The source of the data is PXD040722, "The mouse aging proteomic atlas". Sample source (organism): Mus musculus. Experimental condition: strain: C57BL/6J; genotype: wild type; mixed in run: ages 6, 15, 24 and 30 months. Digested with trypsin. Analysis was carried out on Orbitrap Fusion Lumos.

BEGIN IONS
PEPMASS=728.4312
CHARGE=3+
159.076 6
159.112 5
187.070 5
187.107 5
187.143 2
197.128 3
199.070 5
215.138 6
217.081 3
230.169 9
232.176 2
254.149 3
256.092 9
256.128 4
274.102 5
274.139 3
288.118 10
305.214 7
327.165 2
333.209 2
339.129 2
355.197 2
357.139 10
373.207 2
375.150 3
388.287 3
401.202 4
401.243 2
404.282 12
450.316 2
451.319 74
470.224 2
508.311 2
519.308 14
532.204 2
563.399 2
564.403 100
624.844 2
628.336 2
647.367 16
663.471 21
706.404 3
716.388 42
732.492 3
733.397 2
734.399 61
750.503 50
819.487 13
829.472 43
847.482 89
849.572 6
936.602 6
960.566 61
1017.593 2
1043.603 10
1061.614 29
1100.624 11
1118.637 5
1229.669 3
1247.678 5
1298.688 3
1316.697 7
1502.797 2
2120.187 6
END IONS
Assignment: [TMTpro]-VDQSILTGESVSVIK[TMTpro]
Est. probability: 99%
Precursor error: +0.5 ppm
Share of listed intensity explained: 92%
Bond coverage: 14 of 14
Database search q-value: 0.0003
Marked peaks: y1 at 451.319, y2 at 564.403, y3 at 663.471, y4 at 750.503, y5 at 849.572, y6 at 936.602, b1 at 404.282, b2 at 519.308, b3 at 647.367, b4 at 734.399, b5 at 847.482, b6 at 960.566, b7 at 1061.614, b8 at 1118.637, b9 at 1247.678, y4-H2O at 732.492, b4-H2O at 716.388, b5-H2O at 829.472, b7-H2O at 1043.603, b8-H2O at 1100.624, b9-H2O at 1229.669, b10-H2O at 1316.697, b12-H2O at 1502.797, a4 at 706.404, a5 at 819.487, TG internal at 159.076, SV-CO internal at 159.112, GE internal at 187.070, SV internal at 187.107, LT-CO internal at 187.143, LT-H2O internal at 197.128, ES-H2O internal at 199.070, LT internal at 215.138, ES internal at 217.081, GES-H2O internal at 256.092, SVS-H2O internal at 256.128, GES internal at 274.102, SVS internal at 274.139, TGE internal at 288.118, SVSV internal at 373.207, TGES internal at 375.150, LTGE internal at 401.202, tag ion at 305.214